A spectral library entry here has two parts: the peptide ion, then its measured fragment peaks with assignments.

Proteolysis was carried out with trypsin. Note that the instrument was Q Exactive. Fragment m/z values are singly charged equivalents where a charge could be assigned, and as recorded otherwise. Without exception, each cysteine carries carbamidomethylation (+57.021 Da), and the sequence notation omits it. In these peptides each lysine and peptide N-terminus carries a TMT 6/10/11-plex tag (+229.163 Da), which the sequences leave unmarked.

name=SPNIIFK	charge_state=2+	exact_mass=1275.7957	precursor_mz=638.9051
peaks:
[120.08,11] = imm F
[133.04,4]
[136.08,10]
[142.10,3]
[158.09,10]
[159.09,2]
[173.15,5]
[175.12,37]
[175.16,2]
[176.16,9]
[183.11,4]
[186.11,6]
[186.15,5]
[187.07,2]
[188.16,10]
[197.13,2]
[201.12,4]
[212.10,12]
[214.11,2]
[227.10,2]
[229.17,2]
[230.17,100] = cleaved tag
[232.08,3]
[245.08,3]
[248.18,22]
[254.15,3]
[257.16,5]
[274.19,29]
[287.19,3]
[289.21,14] = a1
[315.26,12]
[316.11,2]
[317.20,19] = b1
[325.19,10]
[329.24,2]
[344.21,5]
[344.26,4]
[345.16,4]
[376.28,27] = y1
[385.22,3]
[386.20,2]
[386.30,2]
[401.23,3]
[403.23,21]
[414.29,9]
[435.24,2]
[441.27,2]
[463.31,6]
[473.33,9]
[474.24,3]
[483.31,4]
[489.36,3]
[512.34,3]
[523.34,20] = y2
[528.30,9] = b3
[540.34,5]
[543.31,3]
[546.33,5]
[560.36,4]
[564.36,3]
[574.32,21]
[581.32,4]
[587.32,3]
[600.33,3]
[612.39,3]
[613.39,9] = a4
[617.38,6]
[636.43,13] = y3
[641.38,10] = b4
[646.33,3]
[659.41,3]
[669.35,3]
[685.50,12]
[687.36,5]
[687.41,5]
[688.34,5]
[688.41,6]
[749.51,2] = y4
[754.47,7] = b5
[759.45,3]
[863.41,2]
[863.55,2] = y5
[869.47,6]
[873.47,7]
[874.47,16]
[887.48,3]
[933.45,2]
[934.45,7]
[960.61,10] = y6
[975.52,2]
[1003.52,8]
[1047.53,3]
[1047.64,2]
[1101.54,3]
[1118.57,25]
[1118.68,8]
[1121.58,9]
[1121.69,6]
[1276.70,16]
[1276.80,16] = precursor
$$$$
Chance of being right: 0.99

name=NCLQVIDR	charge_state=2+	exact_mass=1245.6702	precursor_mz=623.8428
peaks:
[120.08,12]
[133.04,5] = imm C(cam)
[136.08,7]
[138.06,5]
[157.11,3] = y1-18
[158.09,16] = y1-17
[158.14,3]
[159.13,4]
[173.15,8]
[175.12,88] = y1
[175.16,2]
[176.16,11]
[183.11,5]
[183.15,4]
[186.09,3]
[186.15,7]
[188.16,11]
[192.64,3]
[200.14,3]
[210.10,4]
[210.11,3]
[212.10,3]
[213.09,4]
[229.12,3]
[229.17,3]
[230.17,100] = cleaved tag
[242.15,3]
[246.13,3]
[247.20,3]
[248.18,63]
[269.12,3]
[273.12,11] = y2-17
[273.21,4]
[290.15,4] = y2
[304.16,8]
[315.26,3]
[316.22,4] = a1
[325.17,3]
[330.23,4]
[339.23,4]
[343.25,4]
[345.20,5]
[360.20,10]
[360.24,10]
[367.23,13]
[376.28,24]
[386.20,3] = y3-17
[402.18,4] = internal CLQ
[403.23,3] = y3
[413.24,3]
[416.23,2]
[447.31,3]
[458.26,9]
[473.26,4]
[476.25,7] = a2
[480.31,11]
[498.32,3]
[502.30,3] = y4
[504.24,29] = b2
[524.35,3]
[526.32,8]
[570.30,3]
[571.30,5]
[587.33,5]
[589.33,3] = a3
[591.86,4]
[615.33,4] = precursor-17^2
[617.33,18] = b3
[630.36,2] = y5
[634.35,9]
[645.39,3]
[686.37,3]
[700.37,4]
[716.37,2]
[717.40,5] = a4
[718.38,2]
[743.44,4] = y6
[745.39,45] = b4
[759.39,3]
[783.44,2]
[787.44,4]
[816.46,3] = a5
[844.46,14] = b5
[892.45,3]
[903.47,4] = y7
[975.56,3]
[1002.63,12]
[1017.52,4]
[1030.62,11]
[1045.75,2]
[1071.52,3]
[1072.56,4] = b7
[1074.53,5]
[1088.55,30]
[1091.56,31]
[1113.66,8]
[1146.67,3]
[1177.66,11]
[1246.68,40] = precursor
[1438.82,3]
$$$$
Chance of being right: 0.99